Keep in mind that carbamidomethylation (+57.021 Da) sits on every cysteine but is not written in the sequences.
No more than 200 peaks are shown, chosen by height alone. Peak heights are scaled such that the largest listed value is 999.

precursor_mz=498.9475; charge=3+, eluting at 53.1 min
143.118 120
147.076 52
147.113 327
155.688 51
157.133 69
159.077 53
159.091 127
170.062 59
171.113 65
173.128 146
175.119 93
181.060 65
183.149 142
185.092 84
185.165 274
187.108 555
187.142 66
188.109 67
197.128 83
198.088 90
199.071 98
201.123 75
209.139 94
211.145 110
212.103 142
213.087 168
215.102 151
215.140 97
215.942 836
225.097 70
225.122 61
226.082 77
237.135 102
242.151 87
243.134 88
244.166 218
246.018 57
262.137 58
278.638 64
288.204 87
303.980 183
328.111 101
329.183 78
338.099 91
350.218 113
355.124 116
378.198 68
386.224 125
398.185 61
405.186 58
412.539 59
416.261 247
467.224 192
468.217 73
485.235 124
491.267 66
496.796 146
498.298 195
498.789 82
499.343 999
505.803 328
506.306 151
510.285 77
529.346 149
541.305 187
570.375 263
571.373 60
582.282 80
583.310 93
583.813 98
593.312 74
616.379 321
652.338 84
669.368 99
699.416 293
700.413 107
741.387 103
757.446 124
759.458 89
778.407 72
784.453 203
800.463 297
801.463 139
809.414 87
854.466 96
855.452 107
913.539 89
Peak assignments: y1 (147.11), y2 (244.17), y5 (570.38), y6 (699.42), y7 (800.46), y8 (913.54), y9++ (505.80), b4 (485.24), b5 (582.28), y9-H2O++ (496.80), b2-H2O (225.10), b2-NH3 (226.08), b3-NH3 (355.12), b4-H2O (467.22), b7-H2O (778.41), y9++ 13C (506.31), y6 13C (700.41), y7 13C (801.46)
What it could be:
- QNELPLTEAVRPK: 0.99
Modified residues: none; Chemical formula: C65H111N19O21; Calculated mass: 1493.8202 Da; Mass error: +0.3 ppm; Intensity explained: 25%; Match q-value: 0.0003; Taxon: Bos taurus; Observed mass: 1493.821 Da; Residues the ladder does not order: Q1-L4, A9-R11
Probable co-eluting peptide: LVHVSSEGASLQLR [z=3] - y1 (175.12), y2 (288.20), b3 (350.22), y3 (416.26), y4 (529.35), y5 (616.38), b8 (809.41)

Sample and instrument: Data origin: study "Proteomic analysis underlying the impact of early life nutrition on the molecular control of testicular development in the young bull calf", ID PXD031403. Organism of origin: Bos taurus. Sample details: material: testes parenchyma. The digest was prepared with trypsin. Fragmentation was carried out by HCD, with Q Exactive as the instrument.